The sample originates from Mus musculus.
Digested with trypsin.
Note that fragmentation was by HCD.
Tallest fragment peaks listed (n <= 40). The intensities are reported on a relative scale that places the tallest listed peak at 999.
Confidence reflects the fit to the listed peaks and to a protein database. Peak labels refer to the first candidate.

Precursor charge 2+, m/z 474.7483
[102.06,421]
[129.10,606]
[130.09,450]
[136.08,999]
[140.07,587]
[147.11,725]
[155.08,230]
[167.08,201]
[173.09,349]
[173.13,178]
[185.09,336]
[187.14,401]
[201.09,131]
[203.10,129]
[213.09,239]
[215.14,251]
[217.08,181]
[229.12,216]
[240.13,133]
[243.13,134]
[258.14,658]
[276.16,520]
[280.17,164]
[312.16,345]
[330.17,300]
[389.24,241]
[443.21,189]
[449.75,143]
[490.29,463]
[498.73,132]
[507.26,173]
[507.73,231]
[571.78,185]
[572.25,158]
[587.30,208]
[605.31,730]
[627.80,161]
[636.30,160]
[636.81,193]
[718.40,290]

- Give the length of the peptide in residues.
  8 residues long.

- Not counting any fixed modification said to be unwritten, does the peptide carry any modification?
  Nope.

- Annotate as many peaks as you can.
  {"y1 +K": 147.11, "y2 +E": 276.16, "y3 +L": 389.24, "y4 +T": 490.29, "y5 +D": 605.31, "y6 +L": 718.40, "y1-18": 129.10, "y1-17": 130.09, "y2-18": 258.14, "y5-18": 587.30, "b2-18": 213.09, "a1": 102.06, "a2": 203.10, "internal TL-28": 187.14, "internal TL": 215.14, "internal DT": 217.08, "internal LD": 229.12, "internal LE": 243.13, "internal TLD-18": 312.16, "internal TLD": 330.17}

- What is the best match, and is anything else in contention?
  ETLDTLEK (99%)

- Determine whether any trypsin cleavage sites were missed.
  It has none.